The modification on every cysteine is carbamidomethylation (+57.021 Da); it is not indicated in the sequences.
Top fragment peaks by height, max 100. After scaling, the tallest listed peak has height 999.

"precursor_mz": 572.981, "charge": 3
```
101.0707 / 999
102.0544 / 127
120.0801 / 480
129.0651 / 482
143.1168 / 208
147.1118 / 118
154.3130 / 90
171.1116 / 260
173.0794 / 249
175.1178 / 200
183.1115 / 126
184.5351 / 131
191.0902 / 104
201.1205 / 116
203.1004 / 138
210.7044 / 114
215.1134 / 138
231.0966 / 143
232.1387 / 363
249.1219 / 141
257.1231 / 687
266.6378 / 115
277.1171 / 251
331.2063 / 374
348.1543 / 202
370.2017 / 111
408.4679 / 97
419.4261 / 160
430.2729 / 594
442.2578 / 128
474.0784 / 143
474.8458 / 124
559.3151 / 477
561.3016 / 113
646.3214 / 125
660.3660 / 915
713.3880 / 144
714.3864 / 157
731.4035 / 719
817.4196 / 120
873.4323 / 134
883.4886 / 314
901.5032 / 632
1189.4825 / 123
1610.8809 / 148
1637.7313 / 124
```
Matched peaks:
y1 +R 175.1178
y2 +G 232.1387
y3 +V 331.2063
y4 +V 430.2729
y5 +E 559.3151
y6 +T 660.3660
y7 +A 731.4035
y9 +GL 901.5032
b2 +GA 129.0651
b3 +Q 257.1231
b4 +I 370.2017
b6 +FE 646.3214
b9 +AVG 873.4323
y2-17 215.1134
y7-18 713.3880
y9-18 883.4886
a2 101.0707
int(AV-28) 143.1168
int(AV) 171.1116
int(TE-28) 203.1004
int(TE) 231.0966
int(FE-28) 249.1219
int(FE) 277.1171
int(FEA) 348.1543
E immonium 102.0544
F immonium 120.0801
Putative IDs:
- GAQIFEAVGLATEVVGR - high, 99%
Monoisotopic mass: 1715.9206 Da | Intensity explained: 78% | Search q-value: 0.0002 | Stretches of unproven order: G1-A2, F5-E6, A7-V8

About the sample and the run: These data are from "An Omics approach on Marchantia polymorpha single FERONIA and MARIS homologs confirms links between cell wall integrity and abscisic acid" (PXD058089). Source species: Marchantia polymorpha. Digestion of the proteins employed trypsin. Which instrument and fragmentation? Q Exactive Plus and HCD.